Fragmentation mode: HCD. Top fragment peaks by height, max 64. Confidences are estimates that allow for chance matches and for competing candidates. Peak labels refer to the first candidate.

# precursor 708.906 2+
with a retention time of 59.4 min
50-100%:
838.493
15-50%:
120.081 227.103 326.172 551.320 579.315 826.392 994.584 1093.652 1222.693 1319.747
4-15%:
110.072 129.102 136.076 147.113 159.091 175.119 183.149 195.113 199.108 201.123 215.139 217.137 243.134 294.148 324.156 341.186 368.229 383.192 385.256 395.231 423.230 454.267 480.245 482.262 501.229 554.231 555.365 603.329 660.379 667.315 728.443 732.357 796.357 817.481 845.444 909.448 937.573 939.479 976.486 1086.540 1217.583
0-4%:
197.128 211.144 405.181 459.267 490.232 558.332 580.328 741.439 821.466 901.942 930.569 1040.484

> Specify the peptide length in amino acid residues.
13 amino acid residues.

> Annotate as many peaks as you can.
y1 +R at 175.12 | y3 +PL at 385.26 | y5 +GL at 555.37 | y6 +W at 741.44 | y7 +P at 838.49 | y9 +GV at 994.58 | y10 +V at 1093.65 | y11 +E at 1222.69 | y12 +P at 1319.75 | y12(2+) at 660.38 | b2 +PP at 195.11 | b3 +E at 324.16 | b5 +VG at 480.25 | b6 +V at 579.32 | y3-17 at 368.23 | y7-17 at 821.47 | a6 at 551.32 | int. LP-28 at 183.15 | int. VP at 197.13 | int. PE-28 at 199.11 | int. LP at 211.14 | int. PE at 227.10 | int. PEV at 326.17 | int. PEVG at 383.19 | int. PEVGV at 482.26 | Imm-W at 159.09

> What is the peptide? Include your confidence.
PPEVGVPWGLPLR
Match probability: 99%
Runners-up: none in contention

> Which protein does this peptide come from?
Peroxisomal leader peptide-processing protease (TYSND1, Q2T9J0), residues 325 to 337.

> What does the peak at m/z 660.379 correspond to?
Ion: y12(2+). m/z: 660.379. Corresponds to the last 12 residues (PEVGVPWGLPLR), charge 2+.

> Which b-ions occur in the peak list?
b2, b3, b5 and b6.